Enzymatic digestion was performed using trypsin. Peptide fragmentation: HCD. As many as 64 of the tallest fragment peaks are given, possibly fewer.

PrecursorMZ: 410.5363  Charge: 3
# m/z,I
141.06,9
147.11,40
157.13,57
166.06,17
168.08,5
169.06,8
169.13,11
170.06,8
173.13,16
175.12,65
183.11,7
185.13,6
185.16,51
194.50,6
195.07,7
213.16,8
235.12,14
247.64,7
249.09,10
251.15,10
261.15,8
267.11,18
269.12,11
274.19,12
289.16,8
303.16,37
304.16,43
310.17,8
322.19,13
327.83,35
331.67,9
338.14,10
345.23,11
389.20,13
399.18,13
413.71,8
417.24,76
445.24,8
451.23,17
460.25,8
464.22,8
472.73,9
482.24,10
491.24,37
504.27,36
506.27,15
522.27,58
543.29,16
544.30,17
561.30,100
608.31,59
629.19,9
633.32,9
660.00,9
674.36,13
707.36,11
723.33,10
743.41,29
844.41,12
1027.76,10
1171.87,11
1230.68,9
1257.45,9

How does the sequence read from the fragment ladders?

Precursor m/z 410.5363 at 3+ works out to 1228.587 Da neutral mass.

Series: y; read from: C-terminus; start: water plus a proton (19.018):
y1 175.12: +156.10 = R
y2 304.16: +129.04 = E
y3 417.24: +113.08 = L/I
y4 504.27: +87.03 = S
y5 561.30: +57.03 = G
Interval from the last y ion to the full peptide (MH+): 668.29 = residues not identified by this step

b ladder (N-terminus first), start = proton (1.007):
b2 185.13: +184.12 = a gap that could be A + L/I
b3 322.19: +137.06 = H
b4 451.23: +129.04 = E
b5 522.27: +71.04 = A

Across the two ladders, b 522.27 to the complement of y 561.30: 147.03 = M(+15.99)

Sequence with mass gaps: <184.12>HEAM[Oxidation]GSLER. Any L could be I.

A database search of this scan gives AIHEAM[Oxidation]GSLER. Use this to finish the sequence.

- AI: calculated 184.121, observed 184.12
Total: 1228.587 Da calculated, 1228.587 Da from the precursor.

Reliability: 0.99
Peak annotations: 157.13 a2, 175.12 y1, 185.13 b2, 304.16 y2, 322.19 b3, 338.14 int(HEA), 389.20 precursor-CH4SO³⁺, 417.24 y3, 451.23 b4, 504.27 y4, 522.27 b5, 543.29 y5-H2O, 561.30 y5, 844.41 y8-CH4SO